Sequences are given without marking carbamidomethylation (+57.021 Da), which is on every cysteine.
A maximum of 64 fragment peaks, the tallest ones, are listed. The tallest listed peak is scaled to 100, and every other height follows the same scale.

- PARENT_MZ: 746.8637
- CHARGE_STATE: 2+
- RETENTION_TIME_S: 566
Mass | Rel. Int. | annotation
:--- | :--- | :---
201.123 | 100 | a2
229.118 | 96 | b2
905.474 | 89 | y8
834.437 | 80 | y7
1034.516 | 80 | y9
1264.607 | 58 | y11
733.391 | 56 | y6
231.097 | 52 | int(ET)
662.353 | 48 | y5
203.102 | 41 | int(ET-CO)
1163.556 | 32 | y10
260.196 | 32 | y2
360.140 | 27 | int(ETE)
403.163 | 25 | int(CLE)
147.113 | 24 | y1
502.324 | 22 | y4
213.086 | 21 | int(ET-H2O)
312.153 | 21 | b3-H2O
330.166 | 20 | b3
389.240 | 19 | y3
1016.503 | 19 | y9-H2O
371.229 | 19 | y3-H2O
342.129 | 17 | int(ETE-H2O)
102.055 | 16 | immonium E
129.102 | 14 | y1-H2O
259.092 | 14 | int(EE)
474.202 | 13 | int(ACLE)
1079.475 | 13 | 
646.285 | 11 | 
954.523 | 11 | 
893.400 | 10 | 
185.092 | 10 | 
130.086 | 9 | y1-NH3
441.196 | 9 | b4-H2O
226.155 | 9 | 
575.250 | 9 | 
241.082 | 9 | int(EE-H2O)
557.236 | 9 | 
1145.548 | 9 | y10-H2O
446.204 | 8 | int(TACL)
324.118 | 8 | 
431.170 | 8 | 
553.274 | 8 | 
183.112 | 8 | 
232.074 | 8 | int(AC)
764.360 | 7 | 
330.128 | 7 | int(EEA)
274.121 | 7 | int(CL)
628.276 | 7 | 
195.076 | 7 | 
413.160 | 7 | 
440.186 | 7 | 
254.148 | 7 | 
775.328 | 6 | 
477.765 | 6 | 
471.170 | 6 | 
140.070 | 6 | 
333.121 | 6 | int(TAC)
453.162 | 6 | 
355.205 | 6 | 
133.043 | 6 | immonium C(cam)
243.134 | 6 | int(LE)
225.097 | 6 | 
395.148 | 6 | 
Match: VETEEATACLELK
How sure: 0.99
PTMs: only the fixed ones; Chemical formula: C62H105N15O25S; Matched intensity: 85%; Bonds covered: 11 of 12; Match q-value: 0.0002

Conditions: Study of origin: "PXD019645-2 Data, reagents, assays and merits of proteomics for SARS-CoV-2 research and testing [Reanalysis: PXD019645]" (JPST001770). The proteins were cleaved with trypsin. These spectra were measured on Orbitrap Fusion Lumos.